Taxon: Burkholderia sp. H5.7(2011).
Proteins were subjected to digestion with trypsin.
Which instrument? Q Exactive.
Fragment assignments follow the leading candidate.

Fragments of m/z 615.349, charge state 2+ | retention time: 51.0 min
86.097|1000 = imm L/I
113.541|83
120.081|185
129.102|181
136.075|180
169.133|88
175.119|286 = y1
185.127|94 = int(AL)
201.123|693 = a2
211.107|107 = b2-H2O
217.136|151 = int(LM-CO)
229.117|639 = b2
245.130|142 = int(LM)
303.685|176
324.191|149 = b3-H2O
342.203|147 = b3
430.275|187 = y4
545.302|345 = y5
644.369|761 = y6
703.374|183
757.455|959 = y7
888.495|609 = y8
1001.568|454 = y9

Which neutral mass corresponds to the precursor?
Mass (neutral) 1228.683 Da, computed as (m/z − 1.00728) × 2.

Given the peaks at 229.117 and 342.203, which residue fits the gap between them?
Between the peaks lies a gap of 113.086, matching leucine or isoleucine (L/I), for which the residue mass is 113.084.

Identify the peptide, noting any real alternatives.
EVLMLVDALAR
How sure: almost certain

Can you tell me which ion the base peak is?
Peak at m/z 86.097, assigned imm L/I: the immonium ion of leucine or isoleucine.

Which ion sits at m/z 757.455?
The peak at m/z 757.455 is the ion y7, which here means the last 7 residues (LVDALAR), charge 1+.

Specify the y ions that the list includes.
y1, y4, y5, y6, y7, y8 and y9.